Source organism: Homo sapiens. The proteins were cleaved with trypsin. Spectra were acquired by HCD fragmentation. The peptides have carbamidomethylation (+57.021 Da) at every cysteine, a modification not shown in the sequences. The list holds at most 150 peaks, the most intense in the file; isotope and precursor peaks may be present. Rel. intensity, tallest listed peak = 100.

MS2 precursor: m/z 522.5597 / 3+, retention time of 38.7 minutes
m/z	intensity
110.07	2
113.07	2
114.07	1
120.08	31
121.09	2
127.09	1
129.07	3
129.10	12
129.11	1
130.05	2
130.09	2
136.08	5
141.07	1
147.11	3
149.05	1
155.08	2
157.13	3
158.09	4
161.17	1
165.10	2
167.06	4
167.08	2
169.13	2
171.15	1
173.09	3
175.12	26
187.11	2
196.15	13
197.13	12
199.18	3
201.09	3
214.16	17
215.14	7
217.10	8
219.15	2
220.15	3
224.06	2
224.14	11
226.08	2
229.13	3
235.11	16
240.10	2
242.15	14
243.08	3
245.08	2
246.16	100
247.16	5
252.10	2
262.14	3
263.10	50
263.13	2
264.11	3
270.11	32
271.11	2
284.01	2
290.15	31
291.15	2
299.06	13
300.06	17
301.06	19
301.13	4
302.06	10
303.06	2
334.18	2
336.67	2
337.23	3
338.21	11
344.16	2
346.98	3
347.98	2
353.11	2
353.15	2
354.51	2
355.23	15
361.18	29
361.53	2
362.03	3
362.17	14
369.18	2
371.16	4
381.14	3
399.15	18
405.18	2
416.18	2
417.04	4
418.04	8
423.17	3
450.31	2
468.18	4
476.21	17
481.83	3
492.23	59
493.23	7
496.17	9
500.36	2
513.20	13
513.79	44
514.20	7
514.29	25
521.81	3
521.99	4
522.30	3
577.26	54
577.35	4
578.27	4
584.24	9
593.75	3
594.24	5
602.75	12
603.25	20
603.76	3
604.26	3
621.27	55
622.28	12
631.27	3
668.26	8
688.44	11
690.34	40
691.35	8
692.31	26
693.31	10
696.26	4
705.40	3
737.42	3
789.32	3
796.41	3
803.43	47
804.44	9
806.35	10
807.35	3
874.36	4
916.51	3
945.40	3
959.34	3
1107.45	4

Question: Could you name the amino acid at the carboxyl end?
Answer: That is arginine (R).

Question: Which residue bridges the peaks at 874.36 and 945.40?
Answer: Observed difference: 71.04. Matching residue: alanine (A). Residue mass: 71.04.

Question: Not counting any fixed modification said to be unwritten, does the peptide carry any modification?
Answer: Negative.

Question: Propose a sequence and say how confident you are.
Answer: FDVPGDENAEMDAR
ID confidence: 99%
Also possible: n/a

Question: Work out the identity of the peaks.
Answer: 246.16 -> y2, 492.23 -> y4, 621.27 -> y5, 263.10 -> b2, 270.11 -> int. PGD, 120.08 -> imm. F, 361.18 -> y3, 175.12 -> y1, 692.31 -> y6, 399.15 -> int. PGDE, 235.11 -> a2, 362.17 -> b3, 513.20 -> int. PGDEN, 602.75 -> y11^2, 622.28 -> y5 iso1, 197.13 -> int. VP, 806.35 -> y7, 693.31 -> y6 iso1, 584.24 -> int. PGDENA, 493.23 -> y4 iso1, 514.20 -> int. PGDEN iso1, 247.16 -> y2 iso1, 594.24 -> y11-NH3^2, 1107.45 -> y10, 874.36 -> b8, 158.09 -> y1-NH3, 789.32 -> y7-NH3, 201.09 -> int. AE, 229.13 -> y2-NH3, 173.09 -> int. AE-CO, 945.40 -> b9, 807.35 -> y7 iso1, 264.11 -> b2 iso1, 369.18 -> int. DVPG, 121.09 -> imm. F iso1, 169.13 -> int. VP-CO, 271.11 -> int. PGD iso1, 344.16 -> b3-H2O, 245.08 -> int. DE, 334.18 -> a3, 155.08 -> int. PG, 127.09 -> int. PG-CO

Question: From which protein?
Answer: Ras GTPase-activating-like protein IQGAP1 (IQGAP1, P46940), residues 1369 to 1382.

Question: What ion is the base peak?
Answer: Peak at m/z 246.16, assigned y2: the last 2 residues (AR), charge 1+.

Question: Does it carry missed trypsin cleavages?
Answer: No site was missed.